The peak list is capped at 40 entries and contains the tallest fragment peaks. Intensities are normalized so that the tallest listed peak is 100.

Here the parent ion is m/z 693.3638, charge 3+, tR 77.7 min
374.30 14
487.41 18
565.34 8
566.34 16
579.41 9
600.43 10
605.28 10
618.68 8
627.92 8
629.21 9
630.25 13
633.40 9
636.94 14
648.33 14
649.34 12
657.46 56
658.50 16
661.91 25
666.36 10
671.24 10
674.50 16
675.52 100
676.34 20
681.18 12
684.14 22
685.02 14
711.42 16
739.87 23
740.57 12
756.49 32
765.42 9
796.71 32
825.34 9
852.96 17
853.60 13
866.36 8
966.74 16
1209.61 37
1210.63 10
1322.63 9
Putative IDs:
- M(+15.99)PVYEETIDDIVGILNIK [fairly high, 90%]
Calculated monoisotopic mass: 2077.0653 Da; Precursor mass error: +2.0 ppm; Share of listed intensity explained: 50%; Cleavages seen: 9 of 17; Precursor neutral mass: 2077.070 Da; Residues whose order the peaks leave open: M1-E6, I8-D10, N16-I17
Annotated peaks:
374.30,y3
487.41,y4
600.43,y5
605.28,b10^2+
657.46,y6
658.50,y6 M+1
661.91,b11^2+
711.42,b12^2+
739.87,b13^2+
756.49,y7
765.42,b6
796.71,b14^2+
852.96,b15^2+
866.36,b7
966.74,b17^2+
1209.61,b10
1210.63,b10 M+1
1322.63,b11

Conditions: The sample was sourced from Clostridioides difficile 050-P50-2011. Cells lysed by sonication in urea/thiourea/CHAPS buffer, acetone precipitation, SDS-PAGE with lanes cut into 10 slices, in-gel trypsin digestion; nanoLC (self-packed C18, 80 min acetic acid/acetonitrile gradient) on an Orbitrap Elite. Experimental condition: material: cells (cytoplasmic proteome); genotype: wild type; treatment: high iron; dose: 15 µM iron; time: exponential growth phase; medium: Clostridium difficile minimal medium (CDMM). The digestion used trypsin. MS2 spectra: CID, acquired on LTQ Orbitrap Elite. Low-resolution MS/MS; allow 0.5 m/z on fragment masses.